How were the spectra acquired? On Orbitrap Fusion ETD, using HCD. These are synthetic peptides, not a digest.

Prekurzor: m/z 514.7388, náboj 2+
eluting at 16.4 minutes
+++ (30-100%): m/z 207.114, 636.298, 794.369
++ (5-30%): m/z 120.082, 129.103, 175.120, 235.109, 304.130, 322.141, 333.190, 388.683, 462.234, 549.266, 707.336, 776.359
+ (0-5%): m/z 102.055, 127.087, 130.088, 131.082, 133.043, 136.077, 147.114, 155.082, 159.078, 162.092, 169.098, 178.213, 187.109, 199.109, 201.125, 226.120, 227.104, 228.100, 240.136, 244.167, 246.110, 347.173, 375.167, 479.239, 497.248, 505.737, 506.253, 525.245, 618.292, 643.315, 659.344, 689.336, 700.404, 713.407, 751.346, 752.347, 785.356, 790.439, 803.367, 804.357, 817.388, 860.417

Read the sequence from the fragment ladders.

The precursor ion at m/z 514.7388 carries charge 2+, so its neutral mass is 1027.463 Da.

y-ion ladder, read starting at the C-terminus, from H2O plus a proton (19.018):
y1 175.120: +156.102 = R
y3 333.190: +158.070 = a gap that may be A + S, or G + T (this step gives no order)
y4 462.234: +129.044 = E
y5 549.266: +87.032 = S
y6 636.298: +87.032 = S
y7 707.336: +71.038 = A
y8 794.369: +87.033 = S
Subtracting the last y ion from MH+: 234.10 = a gap that may be A + Y, or F + S, or H + P (this step gives no order)

The b ions, taken from the N-terminus, build up from a proton (1.007):
b2 235.109: +234.102 = a gap that may be A + Y, or F + S, or H + P (this step gives no order)
b3 322.141: +87.032 = S

These steps get as far as {234.102}SASSE{158.070}R, leaving the gaps open.

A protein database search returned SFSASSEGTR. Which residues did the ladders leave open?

234.102 Da is SF, whose residues add up to 234.100.
158.070 Da is GT, whose residues add up to 158.069.
Peptide mass: 1027.457 Da (calculated).

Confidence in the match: very strong, 99%
Annotated peaks:
102.055	imm. E
120.082	imm. F
131.082	int(SA-CO)
159.078	int(SA)
175.120	y1
207.114	a2
228.100	int(SAS-H2O)
235.109	b2
246.110	int(SAS)
304.130	b3-H2O
322.141	b3
333.190	y3
375.167	b4-H2O
388.683	y8-H2O++
462.234	y4
505.737	precursor-H2O++
549.266	y5
618.292	y6-H2O
636.298	y6
707.336	y7
776.359	y8-H2O
794.369	y8